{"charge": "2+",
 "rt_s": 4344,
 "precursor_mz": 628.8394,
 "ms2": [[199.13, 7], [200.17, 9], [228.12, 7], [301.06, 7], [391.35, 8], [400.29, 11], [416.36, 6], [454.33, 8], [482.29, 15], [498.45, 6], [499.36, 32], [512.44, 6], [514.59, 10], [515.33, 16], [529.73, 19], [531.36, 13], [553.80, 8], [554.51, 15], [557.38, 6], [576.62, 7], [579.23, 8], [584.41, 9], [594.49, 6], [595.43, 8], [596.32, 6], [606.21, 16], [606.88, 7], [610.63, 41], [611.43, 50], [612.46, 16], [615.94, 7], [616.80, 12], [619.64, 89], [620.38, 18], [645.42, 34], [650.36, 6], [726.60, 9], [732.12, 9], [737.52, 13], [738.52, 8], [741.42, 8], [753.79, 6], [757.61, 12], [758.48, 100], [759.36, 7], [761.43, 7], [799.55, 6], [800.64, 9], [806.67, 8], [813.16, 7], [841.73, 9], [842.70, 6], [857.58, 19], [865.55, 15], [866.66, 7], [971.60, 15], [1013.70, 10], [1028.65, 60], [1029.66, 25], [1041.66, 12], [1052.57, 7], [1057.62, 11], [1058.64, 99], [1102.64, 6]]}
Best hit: VVSNVLNDFNK(+8)
ID confidence: almost certain, 99%
Modified residues: a heavy SILAC label on K11 | Chemical formula: C49[13C]6H89N13[15N]2O18 | Precursor mass error: -0.8 ppm | Bond coverage: 8 of 10 | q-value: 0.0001 | Organism: Staphylococcus aureus | Neutral mass: 1255.664 Da
Labelled peaks:
199.13,b2
400.29,b4
416.36,y3
482.29,b5-NH3
499.36,b5
531.36,y4
594.49,b6-H2O
595.43,b6-NH3
612.46,b6
619.64,p-H2O++
645.42,y5
726.60,b7
741.42,y6-NH3
758.48,y6
759.36,y6 isotope
857.58,y7
971.60,y8
1041.66,y9-NH3
1058.64,y9
1102.64,b10

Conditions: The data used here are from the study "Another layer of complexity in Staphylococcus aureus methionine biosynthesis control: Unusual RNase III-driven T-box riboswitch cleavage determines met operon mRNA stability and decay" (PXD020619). The sample analysed here came from Staphylococcus aureus subsp. aureus str. Newman. Protease: trypsin. Tandem mass spectra were obtained by CID. Fragment masses are of low resolution, good to about 0.5 m/z.